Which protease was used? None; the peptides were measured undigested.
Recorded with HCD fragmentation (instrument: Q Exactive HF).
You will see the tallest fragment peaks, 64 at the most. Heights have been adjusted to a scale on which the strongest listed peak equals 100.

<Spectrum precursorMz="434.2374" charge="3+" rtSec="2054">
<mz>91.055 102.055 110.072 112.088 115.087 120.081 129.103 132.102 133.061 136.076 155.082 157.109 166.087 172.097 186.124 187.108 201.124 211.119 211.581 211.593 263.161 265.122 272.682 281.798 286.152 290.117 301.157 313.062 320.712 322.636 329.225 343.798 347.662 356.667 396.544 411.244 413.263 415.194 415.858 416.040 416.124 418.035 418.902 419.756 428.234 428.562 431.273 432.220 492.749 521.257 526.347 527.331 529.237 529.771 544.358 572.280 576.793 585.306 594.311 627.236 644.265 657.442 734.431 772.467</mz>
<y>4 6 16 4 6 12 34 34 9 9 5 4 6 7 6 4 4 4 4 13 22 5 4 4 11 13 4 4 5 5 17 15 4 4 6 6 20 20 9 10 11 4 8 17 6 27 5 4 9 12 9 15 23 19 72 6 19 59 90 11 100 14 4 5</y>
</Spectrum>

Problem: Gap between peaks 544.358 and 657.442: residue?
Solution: The distance between the peaks is 113.084, which fits the residue mass of leucine or isoleucine (L/I), 113.084.

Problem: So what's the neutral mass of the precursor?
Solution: By the relation M = (m/z − 1.00728) × 3, M is 1299.690 Da.

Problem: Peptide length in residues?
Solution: Residue count: 11.

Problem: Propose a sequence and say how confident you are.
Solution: REENDIARGKL
Confidence in the match: 99%

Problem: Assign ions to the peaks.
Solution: 102.055 [imm(E)], 112.088 [imm(R-NH3)], 132.102 [y(1)+], 186.124 [int(GK)], 265.122 [b(4)++], 272.682 [y(5)++], 286.152 [b(2)+], 320.712 [y(6)-NH3++], 322.636 [b(5)++], 329.225 [y(6)++], 413.263 [int(ARGK)], 415.194 [b(3)+], 428.234 [precursor-H2O+++], 428.562 [precursor-NH3+++], 492.749 [b(8)++], 521.257 [b(9)++], 527.331 [y(5)-NH3+], 529.237 [b(4)+], 544.358 [y(5)+], 576.793 [b(10)-NH3++], 585.306 [b(10)++], 627.236 [b(5)-NH3+], 644.265 [b(5)+], 657.442 [y(6)+], 772.467 [y(7)+]

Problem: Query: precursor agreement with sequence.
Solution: Compared with the calculated m/z (434.2371), the error amounts to +0.7 ppm.

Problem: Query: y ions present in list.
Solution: y1, y5, y6 and y7.